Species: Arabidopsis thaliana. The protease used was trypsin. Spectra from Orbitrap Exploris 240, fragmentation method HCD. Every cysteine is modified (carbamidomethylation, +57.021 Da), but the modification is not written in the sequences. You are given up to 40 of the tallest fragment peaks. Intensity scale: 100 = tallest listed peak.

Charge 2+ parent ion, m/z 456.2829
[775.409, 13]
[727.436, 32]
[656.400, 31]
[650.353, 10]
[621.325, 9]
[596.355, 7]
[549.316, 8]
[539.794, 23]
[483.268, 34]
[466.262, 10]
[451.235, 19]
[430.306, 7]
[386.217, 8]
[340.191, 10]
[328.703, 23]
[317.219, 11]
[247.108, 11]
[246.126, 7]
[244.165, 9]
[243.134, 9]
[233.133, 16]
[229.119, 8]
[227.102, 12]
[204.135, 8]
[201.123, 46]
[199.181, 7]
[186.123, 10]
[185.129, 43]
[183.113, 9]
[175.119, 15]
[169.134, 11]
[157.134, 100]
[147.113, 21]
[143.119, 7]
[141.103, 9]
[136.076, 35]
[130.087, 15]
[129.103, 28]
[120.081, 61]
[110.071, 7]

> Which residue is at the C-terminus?
K, lysine.

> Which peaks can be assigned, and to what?
mz,ion
147.113,y1 +K
204.135,y2 +G
317.219,y3 +L
430.306,y4 +I
656.400,y6 +PE
328.703,y6 2+
727.436,y7 +A
185.129,b2 +AI
129.103,y1-H2O
130.087,y1-NH3
186.123,y2-H2O
157.134,a2

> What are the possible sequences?
AIAPEILGK - 0.99

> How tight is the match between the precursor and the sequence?
From the calculated m/z, 456.2817, an error of +2.7 ppm follows.

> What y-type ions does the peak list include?
y1, y2, y3, y4, y6 and y7.

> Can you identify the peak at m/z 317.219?
The peak at m/z 317.219 comes from y3, that is, the last 3 residues (LGK), charge 1+.